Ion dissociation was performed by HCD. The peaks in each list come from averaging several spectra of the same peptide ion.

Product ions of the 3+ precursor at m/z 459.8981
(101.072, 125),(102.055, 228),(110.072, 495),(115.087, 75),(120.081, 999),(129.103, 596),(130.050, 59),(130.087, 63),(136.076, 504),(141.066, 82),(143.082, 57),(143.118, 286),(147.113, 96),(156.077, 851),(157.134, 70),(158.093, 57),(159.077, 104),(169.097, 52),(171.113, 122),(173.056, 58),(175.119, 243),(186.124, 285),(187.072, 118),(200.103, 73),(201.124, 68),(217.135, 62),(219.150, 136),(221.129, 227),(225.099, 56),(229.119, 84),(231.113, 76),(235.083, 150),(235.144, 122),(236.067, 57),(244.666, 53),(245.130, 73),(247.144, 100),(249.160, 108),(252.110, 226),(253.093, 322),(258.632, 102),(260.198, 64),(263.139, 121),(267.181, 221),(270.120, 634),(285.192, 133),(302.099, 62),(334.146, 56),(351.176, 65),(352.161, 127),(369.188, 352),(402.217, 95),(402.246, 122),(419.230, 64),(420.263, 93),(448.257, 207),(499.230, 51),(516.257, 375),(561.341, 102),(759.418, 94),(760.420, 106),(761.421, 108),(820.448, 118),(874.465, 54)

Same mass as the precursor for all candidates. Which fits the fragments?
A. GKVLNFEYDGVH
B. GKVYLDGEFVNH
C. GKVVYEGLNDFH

It is B, GKVYLDGEFVNH.

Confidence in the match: near certain, 99%
Assigned peaks: imm. F = 120.081; y1 = 156.077; y2 = 270.120; imm. Y = 136.076; imm. H = 110.072; y4 = 516.257; y3 = 369.188; y2-NH3 = 253.093; b2 = 186.124; imm. E = 102.055; y2-H2O = 252.110; b3-H2O = 267.181; b4 = 448.257; int FV-CO = 219.150; b3 = 285.192; y3-NH3 = 352.161; int VY-CO = 235.144; int VY = 263.139; int GE = 187.072; int GE-CO = 159.077; b5 = 561.341; y4^2+ = 258.632; int FV = 247.144; a4 = 420.263; int LD = 229.119; int LD-CO = 201.124; y3-H2O = 351.176; int DGE = 302.099; int DG = 173.056; b2-NH3 = 169.097; y4-NH3 = 499.230